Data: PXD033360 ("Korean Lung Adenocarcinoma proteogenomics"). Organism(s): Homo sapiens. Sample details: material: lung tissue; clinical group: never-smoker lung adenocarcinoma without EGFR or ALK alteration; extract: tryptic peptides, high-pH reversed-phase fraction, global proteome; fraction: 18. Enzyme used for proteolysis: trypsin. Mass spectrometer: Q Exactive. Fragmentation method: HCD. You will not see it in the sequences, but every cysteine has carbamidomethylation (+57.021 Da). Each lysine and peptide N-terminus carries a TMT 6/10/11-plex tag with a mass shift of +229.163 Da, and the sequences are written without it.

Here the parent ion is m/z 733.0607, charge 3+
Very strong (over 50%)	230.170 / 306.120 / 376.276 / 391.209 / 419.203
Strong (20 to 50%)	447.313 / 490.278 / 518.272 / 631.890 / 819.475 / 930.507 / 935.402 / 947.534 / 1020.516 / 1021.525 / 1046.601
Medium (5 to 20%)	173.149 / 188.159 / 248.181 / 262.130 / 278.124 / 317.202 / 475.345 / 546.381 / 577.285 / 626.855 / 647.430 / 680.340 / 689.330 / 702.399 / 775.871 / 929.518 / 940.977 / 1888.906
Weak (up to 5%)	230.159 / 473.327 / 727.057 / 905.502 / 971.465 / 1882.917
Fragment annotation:
376.276 → y1
447.313 → y2
546.381 → y3
647.430 → y4
631.890 → y7²⁺
940.977 → y12²⁺
317.202 → b1
577.285 → b3
935.402 → b6
775.871 → b9²⁺
727.057 → precursor-H2O³⁺
230.170 → cleaved tag
Sequence: SMENEDKEETVAK
Est. probability: 0.99
Elemental formula: C84[13C]12H160N19[15N]3O33S | Calculated mass: 2196.1552 Da | Precursor error: +2.3 ppm | Matched intensity: 29% | Protein match: Microtubule-actin cross-linking factor 1, isoforms 1/2/3/4/5 (MACF1, Q9UPN3) | Protein positions: 1035-1047 | Taxon: Homo sapiens | Order not fixed by the main ion series: M2-E3, N4-D6, K7-E9